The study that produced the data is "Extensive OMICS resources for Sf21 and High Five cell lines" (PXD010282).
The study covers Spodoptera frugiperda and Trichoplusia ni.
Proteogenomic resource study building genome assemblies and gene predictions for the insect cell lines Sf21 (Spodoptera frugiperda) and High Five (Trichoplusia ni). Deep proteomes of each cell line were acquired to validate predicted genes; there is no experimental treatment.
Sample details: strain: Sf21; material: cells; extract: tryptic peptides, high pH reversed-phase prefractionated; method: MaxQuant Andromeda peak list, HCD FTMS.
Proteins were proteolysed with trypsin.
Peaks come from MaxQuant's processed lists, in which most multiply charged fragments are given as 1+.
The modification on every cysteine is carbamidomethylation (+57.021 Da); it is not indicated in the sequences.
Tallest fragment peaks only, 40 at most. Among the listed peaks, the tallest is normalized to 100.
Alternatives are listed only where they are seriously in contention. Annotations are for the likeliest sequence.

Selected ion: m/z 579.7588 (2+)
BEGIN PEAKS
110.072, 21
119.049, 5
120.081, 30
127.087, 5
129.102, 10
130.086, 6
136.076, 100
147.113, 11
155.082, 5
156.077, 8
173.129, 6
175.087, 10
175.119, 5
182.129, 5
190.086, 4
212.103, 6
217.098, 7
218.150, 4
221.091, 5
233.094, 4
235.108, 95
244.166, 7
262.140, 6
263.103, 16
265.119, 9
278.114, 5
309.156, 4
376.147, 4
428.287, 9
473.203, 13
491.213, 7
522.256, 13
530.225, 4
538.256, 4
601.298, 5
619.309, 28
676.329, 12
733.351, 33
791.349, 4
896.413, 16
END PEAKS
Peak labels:
147.113  y1 +K
262.140  y2 +D
522.256  y4 +PY
619.309  y5 +P
676.329  y6 +G
733.351  y7 +G
896.413  y8 +Y
263.103  b2 +DF
129.102  y1-H2O
130.086  y1-NH3
601.298  y5-H2O
235.108  a2
127.087  int. GP-CO
155.082  int. GP
212.103  int. GGP
221.091  int. YG
278.114  int. YGG
309.156  int. GGPP
473.203  int. PPYD
120.081  Imm-F
136.076  Imm-Y
Match: DFYGGPPYDK
How sure: 0.99
Mass error: +0.1 ppm | Backbone bonds with an ion: 7 of 9 | Source protein: Retinol dehydrogenase 13-like (LOC118275700, A0A2H1V0I4) | Position in protein: 26-35 | Order taken from the database: D1-F2, P7-Y8